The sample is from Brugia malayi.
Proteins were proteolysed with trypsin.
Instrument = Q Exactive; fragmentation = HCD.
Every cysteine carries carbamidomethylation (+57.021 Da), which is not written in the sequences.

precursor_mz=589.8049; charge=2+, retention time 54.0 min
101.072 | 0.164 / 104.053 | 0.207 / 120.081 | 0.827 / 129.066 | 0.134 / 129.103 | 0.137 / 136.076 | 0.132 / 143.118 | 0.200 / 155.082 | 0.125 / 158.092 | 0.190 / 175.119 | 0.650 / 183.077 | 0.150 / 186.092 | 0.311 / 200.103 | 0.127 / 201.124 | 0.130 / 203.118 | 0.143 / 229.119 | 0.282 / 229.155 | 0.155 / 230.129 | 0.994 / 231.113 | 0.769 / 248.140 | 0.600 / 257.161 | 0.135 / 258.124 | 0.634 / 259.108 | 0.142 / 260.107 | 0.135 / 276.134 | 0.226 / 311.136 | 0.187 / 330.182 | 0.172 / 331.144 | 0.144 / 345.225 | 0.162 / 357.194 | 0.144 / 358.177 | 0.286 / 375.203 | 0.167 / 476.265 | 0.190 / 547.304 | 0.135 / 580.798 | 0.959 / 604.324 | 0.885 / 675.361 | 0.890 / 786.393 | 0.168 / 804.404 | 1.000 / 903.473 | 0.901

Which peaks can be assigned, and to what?
mz,ion
804.404,y8
580.798,precursor-H2O++
903.473,y9
675.361,y7
604.324,y6
120.081,imm. F
175.119,y1
258.124,b2-H2O
248.140,a2
358.177,b3-NH3
229.119,int. VE
276.134,b2
104.053,imm. M
158.092,y1-NH3
476.265,y4
786.393,y8-H2O
375.203,b3
101.072,a1
345.225,y3
357.194,b3-H2O
331.144,int. AGAM
259.108,b2-NH3
260.107,int. GAM
547.304,y5
257.161,y2-NH3
129.066,int. AG
201.124,int. VE-CO
200.103,int. AGA

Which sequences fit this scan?
1. QFVEAGAMAVR (prob. 99%)